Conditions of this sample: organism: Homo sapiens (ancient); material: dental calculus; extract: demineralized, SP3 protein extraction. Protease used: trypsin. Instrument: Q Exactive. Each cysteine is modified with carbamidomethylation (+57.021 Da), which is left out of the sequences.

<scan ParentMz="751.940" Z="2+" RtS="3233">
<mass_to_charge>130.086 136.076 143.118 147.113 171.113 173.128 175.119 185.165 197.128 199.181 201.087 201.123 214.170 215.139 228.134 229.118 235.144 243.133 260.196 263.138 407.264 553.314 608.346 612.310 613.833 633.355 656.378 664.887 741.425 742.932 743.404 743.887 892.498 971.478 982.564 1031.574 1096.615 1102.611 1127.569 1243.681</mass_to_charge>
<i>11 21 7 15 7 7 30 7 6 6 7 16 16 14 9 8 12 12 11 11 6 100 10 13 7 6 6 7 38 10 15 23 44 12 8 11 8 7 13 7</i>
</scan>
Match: ELVRKDLQNFLK
Confidence: 0.99
Other candidates: none
PTMs: none
Elemental formula: C68H115N19O19
Intensity explained: 25%
Bond coverage: 6 of 11
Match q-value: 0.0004
Measured neutral mass: 1501.865 Da
Identified fragments:
- 130.086: y1-NH3
- 147.113: y1
- 215.139: a2
- 243.133: b2
- 260.196: y2
- 407.264: y3
- 613.833: b10-NH3^2+
- 741.425: b6
- 742.932: precursor-H2O^2+
- 982.564: b8
- 1096.615: b9
- 1243.681: b10